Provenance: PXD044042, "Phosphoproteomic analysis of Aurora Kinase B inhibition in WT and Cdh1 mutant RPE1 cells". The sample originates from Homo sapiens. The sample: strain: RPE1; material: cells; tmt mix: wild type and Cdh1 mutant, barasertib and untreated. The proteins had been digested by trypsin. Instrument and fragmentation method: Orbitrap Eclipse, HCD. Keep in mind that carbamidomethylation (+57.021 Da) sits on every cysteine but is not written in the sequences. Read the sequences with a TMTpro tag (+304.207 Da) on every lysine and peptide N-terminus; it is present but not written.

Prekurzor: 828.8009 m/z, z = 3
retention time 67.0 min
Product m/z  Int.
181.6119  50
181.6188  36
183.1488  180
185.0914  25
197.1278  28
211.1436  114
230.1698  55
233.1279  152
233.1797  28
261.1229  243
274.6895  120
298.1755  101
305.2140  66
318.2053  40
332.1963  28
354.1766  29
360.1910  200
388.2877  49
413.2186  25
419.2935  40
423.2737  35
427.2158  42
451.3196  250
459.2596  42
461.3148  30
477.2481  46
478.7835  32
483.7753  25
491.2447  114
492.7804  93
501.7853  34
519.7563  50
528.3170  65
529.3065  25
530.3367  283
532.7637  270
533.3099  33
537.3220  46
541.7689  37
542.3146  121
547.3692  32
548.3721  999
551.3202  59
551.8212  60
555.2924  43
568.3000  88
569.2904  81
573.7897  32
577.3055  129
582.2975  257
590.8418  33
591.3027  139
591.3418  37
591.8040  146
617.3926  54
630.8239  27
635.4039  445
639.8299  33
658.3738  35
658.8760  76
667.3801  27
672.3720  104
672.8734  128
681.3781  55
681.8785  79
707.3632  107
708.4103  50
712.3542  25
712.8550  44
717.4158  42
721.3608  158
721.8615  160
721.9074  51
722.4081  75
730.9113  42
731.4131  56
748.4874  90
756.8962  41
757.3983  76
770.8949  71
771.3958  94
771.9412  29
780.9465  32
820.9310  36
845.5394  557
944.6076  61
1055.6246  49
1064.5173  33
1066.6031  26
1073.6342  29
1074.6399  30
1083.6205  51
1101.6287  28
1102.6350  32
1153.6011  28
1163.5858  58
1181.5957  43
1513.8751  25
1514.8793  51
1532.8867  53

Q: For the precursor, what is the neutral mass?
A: Neutral mass: 2483.381 Da; formula: (m/z − 1.00728) × 3.

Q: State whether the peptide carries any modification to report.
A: Yes. Modification(s): phosphorylation on S2.

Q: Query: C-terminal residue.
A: Lysine [K].

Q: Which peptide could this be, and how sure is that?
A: RS(+79.97)PQQTVPYVVPLSPK (99%)

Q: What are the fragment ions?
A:
548.3721 → y2
845.5394 → y5
635.4039 → y3
530.3367 → b2-H3PO4
532.7637 → b6-H2O^2
582.2975 → b7-H2O^2
451.3196 → y1
261.1229 → int(PY)
360.1910 → int(VPY)
183.1488 → int(PL-CO)
721.8615 → b9^2 13C
721.3608 → b9^2
233.1279 → int(PY-CO)
591.8040 → b7^2 13C
591.3027 → b7^2
672.8734 → b9-H3PO4^2 13C
542.3146 → b7-H3PO4^2
274.6895 → y2^2
491.2447 → b5^2
211.1436 → int(PL)
672.3720 → b9-H3PO4^2
298.1755 → int(TVP)
771.3958 → b10^2 13C
492.7804 → b6-H3PO4^2
748.4874 → y4
722.4081 → b10-H3PO4^2 13C
770.8949 → b10^2
305.2140 → tag ion
944.6076 → y6
1163.5858 → b7-H2O
617.3926 → y3-H2O
1083.6205 → b7-H3PO4
721.9074 → b10-H3PO4^2
1181.5957 → b7
427.2158 → b4^2
459.2596 → int(VPYV)
318.2053 → y3^2
591.3418 → b8-H3PO4^2 13C
541.7689 → b6^2
423.2737 → y5^2
590.8418 → b8-H3PO4^2
1064.5173 → b6-H2O
639.8299 → b8^2
461.3148 → b1
354.1766 → int(PQQ)
197.1278 → int(VP)
1153.6011 → a7
630.8239 → b8-H2O^2
712.3542 → b9-H2O^2
185.0914 → int(SP)

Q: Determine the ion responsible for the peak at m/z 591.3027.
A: m/z 591.3027 corresponds to b7^2, i.e. the first 7 residues (RSPQQTV), charge 2+.

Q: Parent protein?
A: Sex comb on midleg-like protein 2 (SCML2, Q9UQR0), residues 498 to 513.

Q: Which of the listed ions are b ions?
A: b1, b4, b5, b6, b7, b8, b9 and b10.

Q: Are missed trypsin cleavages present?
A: Yes; the enzyme missed 1, after R1.